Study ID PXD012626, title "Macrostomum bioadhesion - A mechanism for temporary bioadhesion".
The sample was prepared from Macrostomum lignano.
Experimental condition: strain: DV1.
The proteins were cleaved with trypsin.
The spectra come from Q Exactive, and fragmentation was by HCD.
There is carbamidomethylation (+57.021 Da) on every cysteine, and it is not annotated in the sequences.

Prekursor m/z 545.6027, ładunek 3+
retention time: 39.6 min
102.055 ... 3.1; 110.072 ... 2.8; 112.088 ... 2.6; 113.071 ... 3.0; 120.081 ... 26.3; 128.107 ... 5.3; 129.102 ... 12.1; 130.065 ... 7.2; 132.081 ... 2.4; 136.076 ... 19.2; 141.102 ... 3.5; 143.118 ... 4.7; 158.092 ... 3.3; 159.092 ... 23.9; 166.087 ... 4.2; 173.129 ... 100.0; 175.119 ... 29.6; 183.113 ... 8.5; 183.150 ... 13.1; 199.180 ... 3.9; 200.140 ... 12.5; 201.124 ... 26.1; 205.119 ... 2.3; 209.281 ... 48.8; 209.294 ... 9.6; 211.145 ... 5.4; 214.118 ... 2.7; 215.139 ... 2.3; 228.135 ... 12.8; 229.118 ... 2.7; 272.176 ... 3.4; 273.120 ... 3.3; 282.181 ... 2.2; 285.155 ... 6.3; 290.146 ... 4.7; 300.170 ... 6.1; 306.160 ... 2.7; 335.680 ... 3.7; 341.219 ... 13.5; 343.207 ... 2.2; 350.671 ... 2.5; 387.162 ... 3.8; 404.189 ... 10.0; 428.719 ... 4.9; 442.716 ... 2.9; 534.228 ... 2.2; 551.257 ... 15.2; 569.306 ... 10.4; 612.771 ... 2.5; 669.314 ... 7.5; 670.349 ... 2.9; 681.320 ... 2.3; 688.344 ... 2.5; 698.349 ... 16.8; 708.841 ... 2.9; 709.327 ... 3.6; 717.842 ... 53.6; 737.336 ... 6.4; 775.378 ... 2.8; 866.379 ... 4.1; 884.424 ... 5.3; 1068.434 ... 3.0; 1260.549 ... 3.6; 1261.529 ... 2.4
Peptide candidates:
#1 SLPLRSDEWFNDR (99%)
Mods: none
Theoretical neutral mass: 1633.7849 Da
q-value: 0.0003
Assignments:
175.12  y1
290.15  y2
404.19  y3
551.26  y4
737.34  y5
866.38  y6
1068.43  y8
612.77  y9²⁺
669.31  y10²⁺
717.84  y11²⁺
201.12  b2
158.09  y1-NH3
273.12  y2-NH3
387.16  y3-NH3
534.23  y4-NH3
708.84  y11-H2O²⁺
709.33  y11-NH3²⁺
183.11  b2-H2O
173.13  a2
183.15  int(LP-CO)
211.15  int(LP)
569.31  int(PLRSD)
698.35  int(PLRSDE)
102.06  imm. E
112.09  imm. R-NH3
120.08  imm. F
159.09  imm. W